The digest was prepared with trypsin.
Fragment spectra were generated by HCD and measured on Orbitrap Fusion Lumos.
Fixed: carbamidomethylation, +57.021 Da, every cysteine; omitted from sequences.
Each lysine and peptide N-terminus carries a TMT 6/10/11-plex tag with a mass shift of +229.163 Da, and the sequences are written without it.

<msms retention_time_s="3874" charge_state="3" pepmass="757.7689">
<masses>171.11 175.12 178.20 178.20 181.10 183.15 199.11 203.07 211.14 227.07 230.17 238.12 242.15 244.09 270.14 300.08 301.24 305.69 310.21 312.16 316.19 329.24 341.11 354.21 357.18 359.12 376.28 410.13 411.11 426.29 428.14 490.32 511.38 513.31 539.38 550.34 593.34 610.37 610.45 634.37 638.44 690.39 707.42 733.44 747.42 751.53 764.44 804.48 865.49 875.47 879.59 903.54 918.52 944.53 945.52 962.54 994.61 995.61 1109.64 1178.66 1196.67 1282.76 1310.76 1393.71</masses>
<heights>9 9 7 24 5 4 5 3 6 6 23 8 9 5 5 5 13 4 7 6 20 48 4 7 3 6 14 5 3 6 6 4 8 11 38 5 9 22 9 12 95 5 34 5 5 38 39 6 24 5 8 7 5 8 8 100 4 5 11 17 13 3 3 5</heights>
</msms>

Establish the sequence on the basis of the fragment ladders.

Charge 3+ and m/z 757.7689 put the neutral mass of the precursor at 2270.285 Da.

y ladder as read from the C-terminus, with water plus a proton (19.018) as the base:
y1 175.12: +156.10 = R
y? 513.31: +338.19 = a gap, left open
y? 610.37: +97.06 = P
y? 707.42: +97.05 = P
y? 764.44: +57.02 = G
y? 865.49: +101.05 = T
y? 962.54: +97.05 = P
Taking the last y ion from MH+ leaves 1308.75 = a gap, left open

b series, N-terminal end first, starting from the mass of a proton (1.007):
b1 329.24: +328.23 = V with the terminal +229.16
b2 426.29: +97.05 = P
b3 539.38: +113.09 = L/I
b4 638.44: +99.06 = V
b5 751.53: +113.09 = L/I
b6 879.59: +128.06 = Q
b7 994.61: +115.02 = D
b8 1109.64: +115.03 = D
b9 1196.67: +87.03 = S

Between the cleavages of b 1196.67 and y 962.54, by the precursor mass: 113.09 = L/I

What the steps support is VPLVLQDDSLPTGPP<338.19>R; they leave the rest open. Mass does not tell L from I, so L stands for either.

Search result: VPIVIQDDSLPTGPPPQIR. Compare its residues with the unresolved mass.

Gap 338.19 -> PQI (338.195)
Calculated mass 2270.284 Da; observed 2270.285 Da.

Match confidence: very strong
Fragment matches: 175.12 [y1] | 513.31 [y4] | 610.37 [y5] | 305.69 [y5²⁺] | 707.42 [y6] | 354.21 [y6²⁺] | 764.44 [y7] | 865.49 [y8] | 962.54 [y9] | 329.24 [b1] | 426.29 [b2] | 539.38 [b3] | 638.44 [b4] | 751.53 [b5] | 879.59 [b6] | 994.61 [b7] | 1109.64 [b8] | 1196.67 [b9] | 593.34 [y5-NH3] | 690.39 [y6-NH3] | 747.42 [y7-NH3] | 944.53 [y9-H2O] | 1178.66 [b9-H2O] | 301.24 [a1] | 511.38 [a3] | 610.45 [a4] | 171.11 [PT-CO internal] | 181.10 [PT-H2O internal] | 183.15 [PI-CO internal] | 199.11 [PT internal] | 203.07 [DS internal] | 211.14 [PI internal] | 242.15 [IQ internal] | 244.09 [QD internal] | 310.21 [PIV internal] | 357.18 [IQD internal] | 359.12 [QDD internal] | 230.17 [cleaved tag] | 995.61 [b7 13C]